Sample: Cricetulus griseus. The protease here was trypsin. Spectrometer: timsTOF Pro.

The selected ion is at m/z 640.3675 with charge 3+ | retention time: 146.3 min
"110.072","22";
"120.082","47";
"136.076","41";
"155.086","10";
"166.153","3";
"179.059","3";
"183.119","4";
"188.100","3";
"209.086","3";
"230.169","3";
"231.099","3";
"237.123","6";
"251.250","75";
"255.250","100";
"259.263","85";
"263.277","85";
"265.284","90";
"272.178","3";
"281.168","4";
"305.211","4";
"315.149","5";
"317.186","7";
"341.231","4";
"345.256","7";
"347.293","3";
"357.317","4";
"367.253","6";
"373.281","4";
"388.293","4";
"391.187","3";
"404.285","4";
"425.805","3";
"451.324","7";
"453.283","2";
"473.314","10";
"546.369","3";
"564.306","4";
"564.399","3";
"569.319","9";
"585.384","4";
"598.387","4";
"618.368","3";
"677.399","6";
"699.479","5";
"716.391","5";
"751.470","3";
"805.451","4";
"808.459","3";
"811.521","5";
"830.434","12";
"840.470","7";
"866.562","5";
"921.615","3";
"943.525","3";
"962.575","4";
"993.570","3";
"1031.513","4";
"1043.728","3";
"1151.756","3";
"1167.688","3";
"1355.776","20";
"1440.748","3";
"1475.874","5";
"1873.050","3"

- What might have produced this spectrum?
  [TMTpro]-VC[Carbamidomethyl]LYPGFVDLK[TMTpro] - strong, 90%

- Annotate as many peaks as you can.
  y1 at 451.324 | y2 at 564.399 | y9 at 1355.776 | b1 at 404.285 | b2 at 564.306 | b3 at 677.399 | b4 at 840.470 | imm(F) at 120.082 | imm(Y) at 136.076

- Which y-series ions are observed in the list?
  y1, y2 and y9.